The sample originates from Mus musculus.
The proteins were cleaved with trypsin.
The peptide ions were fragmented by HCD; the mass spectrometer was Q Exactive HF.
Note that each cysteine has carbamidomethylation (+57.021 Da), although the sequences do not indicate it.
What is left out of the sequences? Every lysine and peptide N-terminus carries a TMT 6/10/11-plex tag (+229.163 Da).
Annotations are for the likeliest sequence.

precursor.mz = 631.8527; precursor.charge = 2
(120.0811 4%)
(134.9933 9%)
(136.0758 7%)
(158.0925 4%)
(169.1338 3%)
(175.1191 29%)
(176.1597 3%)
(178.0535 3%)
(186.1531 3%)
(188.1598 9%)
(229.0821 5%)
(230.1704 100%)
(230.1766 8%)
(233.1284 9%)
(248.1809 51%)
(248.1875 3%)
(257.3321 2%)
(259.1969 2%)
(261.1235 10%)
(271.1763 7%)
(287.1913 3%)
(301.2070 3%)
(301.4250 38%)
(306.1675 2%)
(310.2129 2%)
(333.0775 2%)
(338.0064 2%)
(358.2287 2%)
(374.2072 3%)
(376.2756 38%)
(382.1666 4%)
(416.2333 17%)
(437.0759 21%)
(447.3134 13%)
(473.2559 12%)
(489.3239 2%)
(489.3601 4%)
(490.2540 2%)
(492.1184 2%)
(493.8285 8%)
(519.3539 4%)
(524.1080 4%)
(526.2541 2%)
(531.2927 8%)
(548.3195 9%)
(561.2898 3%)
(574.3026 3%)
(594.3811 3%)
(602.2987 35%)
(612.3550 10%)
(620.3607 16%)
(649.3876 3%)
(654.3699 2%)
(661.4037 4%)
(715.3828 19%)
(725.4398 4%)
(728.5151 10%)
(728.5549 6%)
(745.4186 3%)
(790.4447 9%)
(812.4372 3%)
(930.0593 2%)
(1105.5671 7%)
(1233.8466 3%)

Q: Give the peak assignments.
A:
- y1, 175.1191
- y4, 548.3195
- y5, 661.4037
- y6, 790.4447
- b1, 287.1913
- b2, 358.2287
- b3, 473.2559
- b4, 602.2987
- b5, 715.3828
- b6, 812.4372
- y1-NH3, 158.0925
- y2-NH3, 271.1763
- y4-NH3, 531.2927
- a1, 259.1969
- a4, 574.3026
- internal LPY, 374.2072
- imm. Y, 136.0758
- cleaved tag, 230.1704

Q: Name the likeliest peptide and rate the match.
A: GADELPYLR, probability 99%

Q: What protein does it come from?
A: 6-phosphofructo-2-kinase/fructose-2,6-bisphosphatase 2 (Pfkfb2, P70265), residues 409 to 417 (other genes whose proteins hold it: 1).

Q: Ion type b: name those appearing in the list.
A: b1, b2, b3, b4, b5 and b6.